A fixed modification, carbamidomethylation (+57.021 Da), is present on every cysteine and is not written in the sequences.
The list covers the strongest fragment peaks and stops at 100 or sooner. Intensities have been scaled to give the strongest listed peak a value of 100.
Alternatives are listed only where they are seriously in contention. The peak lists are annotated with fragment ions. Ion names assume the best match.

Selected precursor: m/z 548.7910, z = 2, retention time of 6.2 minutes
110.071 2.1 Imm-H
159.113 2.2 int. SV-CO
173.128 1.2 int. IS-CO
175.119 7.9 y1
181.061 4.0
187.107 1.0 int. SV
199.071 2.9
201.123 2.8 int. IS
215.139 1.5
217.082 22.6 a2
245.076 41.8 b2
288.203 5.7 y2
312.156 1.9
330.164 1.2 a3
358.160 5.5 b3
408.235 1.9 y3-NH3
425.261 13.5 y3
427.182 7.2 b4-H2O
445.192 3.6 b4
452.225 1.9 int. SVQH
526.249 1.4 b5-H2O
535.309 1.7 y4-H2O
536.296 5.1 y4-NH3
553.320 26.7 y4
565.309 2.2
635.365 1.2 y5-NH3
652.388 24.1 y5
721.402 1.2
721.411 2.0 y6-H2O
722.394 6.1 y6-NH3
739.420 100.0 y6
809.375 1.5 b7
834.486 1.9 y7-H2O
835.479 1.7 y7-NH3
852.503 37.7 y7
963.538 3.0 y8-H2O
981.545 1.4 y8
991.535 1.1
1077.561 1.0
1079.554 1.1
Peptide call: DEISVQHIR [high]
Modifications: none; Monoisotopic mass: 1095.5673 Da; Bond coverage: 8 of 8; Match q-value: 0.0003

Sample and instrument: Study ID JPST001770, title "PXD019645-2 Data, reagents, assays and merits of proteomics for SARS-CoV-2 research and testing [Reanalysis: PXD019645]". Enzyme used for proteolysis: trypsin. Instrument = Orbitrap Fusion Lumos.